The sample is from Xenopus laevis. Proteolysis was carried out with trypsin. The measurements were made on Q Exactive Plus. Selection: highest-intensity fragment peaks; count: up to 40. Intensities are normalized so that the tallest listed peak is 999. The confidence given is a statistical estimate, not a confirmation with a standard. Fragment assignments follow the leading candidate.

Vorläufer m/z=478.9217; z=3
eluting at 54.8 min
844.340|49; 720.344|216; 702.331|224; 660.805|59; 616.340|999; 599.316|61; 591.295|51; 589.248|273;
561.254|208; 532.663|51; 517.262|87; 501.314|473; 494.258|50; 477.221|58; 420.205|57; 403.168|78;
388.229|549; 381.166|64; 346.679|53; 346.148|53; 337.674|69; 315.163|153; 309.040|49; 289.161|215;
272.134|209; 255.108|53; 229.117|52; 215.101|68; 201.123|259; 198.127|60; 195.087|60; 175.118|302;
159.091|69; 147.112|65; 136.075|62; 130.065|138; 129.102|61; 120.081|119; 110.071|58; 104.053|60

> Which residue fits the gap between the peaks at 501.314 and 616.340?
The residue mass of aspartate (D) is 115.027, which matches the gap of 115.026.

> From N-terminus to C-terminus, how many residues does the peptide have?
Residues: 12.

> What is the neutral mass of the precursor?
Neutral mass: 1433.743 Da; formula: (m/z − 1.00728) × 3.

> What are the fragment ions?
175.118 -> y1 +R | 289.161 -> y2 +N | 388.229 -> y3 +V | 501.314 -> y4 +L | 616.340 -> y5 +D | 720.344 -> b6 | 272.134 -> y2-NH3 | 599.316 -> y5-NH3 | 346.148 -> b3-H2O | 403.168 -> b4-H2O | 589.248 -> b5-H2O | 702.331 -> b6-H2O | 195.087 -> int HG | 201.123 -> int DL-CO | 215.101 -> int VD | 229.117 -> int DL | 381.166 -> int HGW | 110.071 -> immonium H | 159.091 -> immonium W

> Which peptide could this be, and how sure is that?
  EPHGWLVDLVNR | 99%

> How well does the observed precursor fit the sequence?
The m/z should be 478.9211 in theory, so the error is +1.2 ppm.

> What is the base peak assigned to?
It is y5 at m/z 616.340: the last 5 residues (DLVNR), charge 1+.